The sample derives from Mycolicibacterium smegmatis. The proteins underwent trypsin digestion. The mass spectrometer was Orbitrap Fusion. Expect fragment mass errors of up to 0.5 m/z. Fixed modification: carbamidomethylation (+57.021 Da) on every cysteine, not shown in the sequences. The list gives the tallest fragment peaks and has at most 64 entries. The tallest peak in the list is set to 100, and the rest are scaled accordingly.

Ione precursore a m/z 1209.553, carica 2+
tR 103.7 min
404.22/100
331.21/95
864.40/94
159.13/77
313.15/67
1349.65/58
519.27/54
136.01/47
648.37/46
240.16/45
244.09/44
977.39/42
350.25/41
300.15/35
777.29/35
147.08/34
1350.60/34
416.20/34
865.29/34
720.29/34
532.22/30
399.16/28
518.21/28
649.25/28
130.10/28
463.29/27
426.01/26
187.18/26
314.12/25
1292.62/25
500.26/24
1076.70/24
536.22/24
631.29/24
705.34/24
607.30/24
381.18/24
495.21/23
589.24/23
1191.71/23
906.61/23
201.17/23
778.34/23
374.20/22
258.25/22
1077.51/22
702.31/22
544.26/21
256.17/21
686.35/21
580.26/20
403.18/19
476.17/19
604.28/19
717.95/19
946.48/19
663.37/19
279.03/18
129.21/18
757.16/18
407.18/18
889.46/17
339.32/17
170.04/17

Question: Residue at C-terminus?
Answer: Lysine, written K.

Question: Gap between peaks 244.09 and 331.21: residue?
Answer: The spacing of 87.12 matches serine (S), whose residue mass is 87.03.

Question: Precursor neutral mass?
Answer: From (m/z − 1.00728) × 2 we get 2417.091 Da.

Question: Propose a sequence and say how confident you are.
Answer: WGSLYDALYGTDVISEEDGAEK (prob. 0.99)

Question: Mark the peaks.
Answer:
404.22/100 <y4+>
331.21/95 <b3+>
864.40/94 <y8+>
159.13/77 <n/a>
313.15/67 <b3-H2O+>
1349.65/58 <y13+>
519.27/54 <y5+>
136.01/47 <imm Y>
648.37/46 <y6+>
240.16/45 <n/a>
244.09/44 <b2+>
977.39/42 <y9+>
350.25/41 <n/a>
300.15/35 <n/a>
777.29/35 <y7+>
147.08/34 <y1+>
1350.60/34 <y13+ iso1>
416.20/34 <a4+>
865.29/34 <y8+ iso1>
720.29/34 <n/a>
532.22/30 <n/a>
399.16/28 <n/a>
518.21/28 <n/a>
649.25/28 <n/a>
130.10/28 <y1-NH3+>
463.29/27 <n/a>
426.01/26 <n/a>
187.18/26 <n/a>
314.12/25 <n/a>
1292.62/25 <y12+>
500.26/24 <n/a>
1076.70/24 <n/a>
536.22/24 <n/a>
631.29/24 <y6-NH3+>
705.34/24 <b6-NH3+>
607.30/24 <b5+>
381.18/24 <n/a>
495.21/23 <n/a>
589.24/23 <b5-H2O+>
1191.71/23 <n/a>
906.61/23 <y17++ or b8+>
201.17/23 <n/a>
778.34/23 <y7+ iso1>
374.20/22 <n/a>
258.25/22 <y2-H2O+>
1077.51/22 <n/a>
702.31/22 <n/a>
544.26/21 <n/a>
256.17/21 <n/a>
686.35/21 <n/a>
580.26/20 <n/a>
403.18/19 <n/a>
476.17/19 <n/a>
604.28/19 <n/a>
717.95/19 <n/a>
946.48/19 <n/a>
663.37/19 <n/a>
279.03/18 <n/a>
129.21/18 <y1-H2O+>
757.16/18 <n/a>
407.18/18 <n/a>
889.46/17 <b8-NH3+>
339.32/17 <n/a>
170.04/17 <n/a>